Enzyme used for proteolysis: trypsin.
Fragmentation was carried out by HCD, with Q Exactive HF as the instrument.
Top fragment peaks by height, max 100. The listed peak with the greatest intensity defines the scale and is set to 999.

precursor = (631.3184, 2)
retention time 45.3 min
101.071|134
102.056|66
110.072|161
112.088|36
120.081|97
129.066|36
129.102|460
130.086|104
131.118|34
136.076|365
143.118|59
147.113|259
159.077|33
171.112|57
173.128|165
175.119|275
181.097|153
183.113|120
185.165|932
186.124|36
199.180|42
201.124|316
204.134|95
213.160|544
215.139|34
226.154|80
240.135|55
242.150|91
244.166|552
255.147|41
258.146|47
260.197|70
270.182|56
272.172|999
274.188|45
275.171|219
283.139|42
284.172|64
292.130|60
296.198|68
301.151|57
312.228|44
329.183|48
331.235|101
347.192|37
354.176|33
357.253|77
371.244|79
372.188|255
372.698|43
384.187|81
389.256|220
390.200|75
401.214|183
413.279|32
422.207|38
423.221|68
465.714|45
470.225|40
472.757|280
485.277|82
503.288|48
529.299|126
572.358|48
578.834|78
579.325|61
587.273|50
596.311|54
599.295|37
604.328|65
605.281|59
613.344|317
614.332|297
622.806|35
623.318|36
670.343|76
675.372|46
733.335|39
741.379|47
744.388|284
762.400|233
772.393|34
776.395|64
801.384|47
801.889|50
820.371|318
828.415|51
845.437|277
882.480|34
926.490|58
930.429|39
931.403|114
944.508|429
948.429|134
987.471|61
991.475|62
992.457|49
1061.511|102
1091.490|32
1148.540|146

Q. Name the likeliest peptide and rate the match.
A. ISLQSQEEAEK
Confidence: 0.99

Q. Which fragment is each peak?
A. y1+ 147.113; y3+ 347.192; y5+ 605.281; y6+ 733.335; y7+ 820.371; y8+ 948.429; y9+ 1061.511; y10+ 1148.540; b2+ 201.124; b5+ 529.299; y1-H2O+ 129.102; y1-NH3+ 130.086; y2-H2O+ 258.146; y3-H2O+ 329.183; y5-H2O+ 587.273; y8-NH3+ 931.403; y8-H2O++ 465.714; b2-H2O+ 183.113; b3-H2O+ 296.198; a2+ 173.128; prec-NH3++ 622.806; Q immonium 101.071; E immonium 102.056

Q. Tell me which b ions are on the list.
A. b2 and b5.